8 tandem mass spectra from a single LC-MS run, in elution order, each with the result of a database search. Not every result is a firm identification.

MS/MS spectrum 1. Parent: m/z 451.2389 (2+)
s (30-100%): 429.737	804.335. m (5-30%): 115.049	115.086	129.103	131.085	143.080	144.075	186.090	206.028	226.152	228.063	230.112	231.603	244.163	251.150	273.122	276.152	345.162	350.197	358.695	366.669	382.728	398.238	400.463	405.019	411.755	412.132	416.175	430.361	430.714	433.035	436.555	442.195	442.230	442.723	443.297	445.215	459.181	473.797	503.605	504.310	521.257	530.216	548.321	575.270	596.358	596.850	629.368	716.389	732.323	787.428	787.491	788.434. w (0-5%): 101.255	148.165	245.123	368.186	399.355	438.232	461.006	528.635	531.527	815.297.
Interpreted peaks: {"y2 +PK": 244.163, "y4 +AK": 443.297, "y6 +GE": 629.368, "y7 +S": 716.389, "y7++": 358.695, "y8 +A": 787.428, "b1 +(carb)-A": 115.049, "b2 +A": 186.090, "b3 +S": 273.122, "b5 +GE": 459.181, "b6 +A": 530.216, "y1-H2O": 129.103, "y2-H2O": 226.152, "a3": 245.123, "p-H2O++": 442.230, "p-NH3++": 442.723}
Proposed peptide: (carb)-AASGEAKPK - probable
Modifications: carbamylation on the N-terminus | Theoretical neutral mass: 900.4665 Da | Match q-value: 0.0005

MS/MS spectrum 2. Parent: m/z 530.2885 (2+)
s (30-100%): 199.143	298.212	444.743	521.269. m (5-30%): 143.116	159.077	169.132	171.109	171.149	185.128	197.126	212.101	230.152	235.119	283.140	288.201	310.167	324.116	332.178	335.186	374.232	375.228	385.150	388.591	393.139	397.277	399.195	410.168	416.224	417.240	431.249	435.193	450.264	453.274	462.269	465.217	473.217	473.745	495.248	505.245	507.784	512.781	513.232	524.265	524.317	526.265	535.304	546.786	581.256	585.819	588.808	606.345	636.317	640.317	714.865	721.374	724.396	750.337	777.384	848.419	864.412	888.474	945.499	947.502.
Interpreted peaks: {"y3 +STK": 335.186, "y5 +SL": 535.304, "y6 +A": 606.345, "y8++ +PQ": 416.224, "y9 +G": 888.474, "y9++": 444.743, "y10 +G": 945.499, "b2 +LG": 171.109, "b8": 724.396, "y2-H2O": 230.152, "y4-NH3": 431.249, "a2": 143.116, "GGP internal": 212.101, "GPQ internal": 283.140}
Proposed peptide: LGGPQASLSTK with an M+1 precursor - uncertain

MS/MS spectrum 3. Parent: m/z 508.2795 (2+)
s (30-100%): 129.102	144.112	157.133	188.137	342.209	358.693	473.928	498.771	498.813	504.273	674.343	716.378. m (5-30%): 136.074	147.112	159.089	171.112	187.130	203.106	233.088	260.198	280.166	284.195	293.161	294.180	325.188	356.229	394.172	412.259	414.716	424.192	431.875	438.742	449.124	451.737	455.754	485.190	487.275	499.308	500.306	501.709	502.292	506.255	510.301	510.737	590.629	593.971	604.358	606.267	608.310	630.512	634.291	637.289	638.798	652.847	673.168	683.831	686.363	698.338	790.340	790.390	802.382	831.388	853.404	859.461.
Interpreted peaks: {"y1 +K": 147.112, "y2 +F": 294.180, "y4 +PD": 506.255, "y6 +PA": 674.343, "y8++ +GK(carb)": 451.737, "b2 +IG": 171.112, "b3 +K(carb)": 342.209, "b5 +PA": 510.301, "y1-H2O": 129.102, "y7-NH3++": 414.716, "b3-NH3": 325.188}
Proposed peptide: IGK(carb)PAPDFK - probable or (carb)-IGKPAPDFK - outside chance
Modifications: carbamylation on K3 | Theoretical neutral mass: 1014.5498 Da | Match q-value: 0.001

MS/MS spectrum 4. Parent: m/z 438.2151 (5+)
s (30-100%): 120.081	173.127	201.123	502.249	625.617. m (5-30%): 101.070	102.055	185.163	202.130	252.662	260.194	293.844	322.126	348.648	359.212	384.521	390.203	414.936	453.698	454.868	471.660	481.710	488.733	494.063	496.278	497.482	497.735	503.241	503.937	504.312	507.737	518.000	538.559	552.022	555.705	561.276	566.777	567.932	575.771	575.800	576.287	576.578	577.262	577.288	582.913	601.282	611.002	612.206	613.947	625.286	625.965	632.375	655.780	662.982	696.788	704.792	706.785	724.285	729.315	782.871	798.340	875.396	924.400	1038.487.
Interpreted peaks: none
Proposed peptide: no confident match

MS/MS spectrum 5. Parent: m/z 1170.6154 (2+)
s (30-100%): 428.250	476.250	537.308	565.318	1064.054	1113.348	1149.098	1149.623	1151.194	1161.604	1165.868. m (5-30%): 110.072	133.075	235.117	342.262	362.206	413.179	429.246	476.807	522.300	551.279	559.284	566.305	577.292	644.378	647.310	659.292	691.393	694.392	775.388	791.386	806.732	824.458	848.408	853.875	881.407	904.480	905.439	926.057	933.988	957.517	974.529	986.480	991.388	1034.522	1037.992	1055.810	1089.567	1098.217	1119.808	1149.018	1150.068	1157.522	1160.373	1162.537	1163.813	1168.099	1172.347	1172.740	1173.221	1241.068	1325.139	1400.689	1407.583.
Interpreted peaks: {"y4": 476.250, "y5 +T": 577.292, "y9": 974.529, "y10 +D": 1089.567, "y19++": 1064.054, "b4": 428.250, "b5 +H": 565.318, "b7 +PE": 791.386, "b8 +L": 904.480, "y5-H2O": 559.284, "y9-NH3": 957.517, "a5": 537.308, "p-H2O++": 1161.604, "imm H": 110.072}
Proposed peptide: (carb)-GITLHPELFSIDNGLLTPTMK - outside chance

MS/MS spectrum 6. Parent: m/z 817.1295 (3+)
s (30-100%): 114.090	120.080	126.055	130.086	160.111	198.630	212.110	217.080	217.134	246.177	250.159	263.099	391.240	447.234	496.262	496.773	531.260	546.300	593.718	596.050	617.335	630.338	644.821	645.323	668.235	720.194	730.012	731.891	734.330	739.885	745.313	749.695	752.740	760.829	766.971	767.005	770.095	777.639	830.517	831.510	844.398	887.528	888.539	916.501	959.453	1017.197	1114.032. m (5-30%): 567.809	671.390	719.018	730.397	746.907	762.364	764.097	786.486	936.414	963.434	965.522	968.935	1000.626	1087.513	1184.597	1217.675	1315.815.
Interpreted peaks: {"y2 +VK": 246.177, "y7": 830.517, "y8 +G": 887.528, "y9 +L": 1000.626, "b10++": 567.809, "b11++ +V": 617.335, "y1-NH3": 130.086, "imm F": 120.080}
Proposed peptide: (carb)-VPFIHVGNQVVSELGPIVQFVK - outside chance

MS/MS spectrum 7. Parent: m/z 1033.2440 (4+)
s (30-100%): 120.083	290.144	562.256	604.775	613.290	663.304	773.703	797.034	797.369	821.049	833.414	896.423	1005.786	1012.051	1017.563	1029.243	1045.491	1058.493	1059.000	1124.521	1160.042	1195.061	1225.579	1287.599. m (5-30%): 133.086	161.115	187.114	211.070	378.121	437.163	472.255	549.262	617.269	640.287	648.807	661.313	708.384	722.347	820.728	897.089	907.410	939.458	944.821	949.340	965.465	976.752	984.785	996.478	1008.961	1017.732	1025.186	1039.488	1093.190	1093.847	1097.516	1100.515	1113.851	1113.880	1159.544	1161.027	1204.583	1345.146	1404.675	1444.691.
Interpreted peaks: {"y2 +DR": 290.144, "y5 +GSQ": 562.256, "y6 +T": 663.304, "y8 +GL": 833.414, "y9 +Y": 996.478, "y10 +T": 1097.516, "y10++": 549.262, "y11 +Q": 1225.579, "y11++": 613.290, "y12++ +A": 648.807, "y13++ +F": 722.347, "b3 +C(pyrocam)PH": 378.121, "b17++": 1008.961, "b18++ +V": 1058.493, "b20++ +MA": 1159.544, "b21++ +A": 1195.061, "b21+++": 797.034, "b22+++ +A": 820.728, "b23++ +N": 1287.599, "b24+++ +L": 896.423, "b28+++": 1045.491, "y11-NH3++": 604.775, "y12-NH3++": 640.287, "b26-NH3++": 1444.691, "imm F": 120.083, "b21+++ M+1": 797.369, "b18++ M+1": 1059.000, "b20++ M+1": 1160.042}
Proposed peptide: C(pyrocam)PHPLTFDVNNPLHLDYVMAAANLFAQTYGLTGSQDR - outside chance

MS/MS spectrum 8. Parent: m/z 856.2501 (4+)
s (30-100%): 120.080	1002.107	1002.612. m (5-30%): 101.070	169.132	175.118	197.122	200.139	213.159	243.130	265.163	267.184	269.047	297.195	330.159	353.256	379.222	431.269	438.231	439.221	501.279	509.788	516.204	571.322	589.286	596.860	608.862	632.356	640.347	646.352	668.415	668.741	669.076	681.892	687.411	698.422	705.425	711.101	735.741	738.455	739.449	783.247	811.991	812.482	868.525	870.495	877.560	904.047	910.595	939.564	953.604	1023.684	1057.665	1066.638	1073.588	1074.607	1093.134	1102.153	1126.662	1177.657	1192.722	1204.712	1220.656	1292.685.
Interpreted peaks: {"y1 +R": 175.118, "y8": 877.560, "y11 +PFA": 1192.722, "y11++": 596.860, "y14++ +LGI": 738.455, "y15++ +F": 811.991, "y16++ +I": 868.525, "y17++ +A": 904.047, "y19++ +PV": 1002.107, "y19+++": 668.415, "y20+++ +Q": 711.101, "b2 +VL": 213.159, "b6": 687.411, "b10": 1073.588, "b11 +F": 1220.656, "b12++ +A": 646.352, "y21-NH3++": 1093.134, "b5-NH3": 571.322, "b7-NH3++": 379.222, "b8-NH3": 870.495, "AK internal": 200.139, "imm Q": 101.070, "imm F": 120.080, "y19++ M+1": 1002.612}
Proposed peptide: VLGK(carb)FVSLEGFAQPVAIFLGIPFAKPPLGPLR - outside chance or (carb)-VLGKFVSLEGFAQPVAIFLGIPFAKPPLGPLR - outside chance

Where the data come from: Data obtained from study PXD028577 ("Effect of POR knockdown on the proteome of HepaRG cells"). Sample organism: Homo sapiens. Sample details: strain: HepaRG; material: differentiated HepaRG cells. Cleavage enzyme: trypsin. Instrument of acquisition: 6550 iFunnel Q-TOF LC/MS.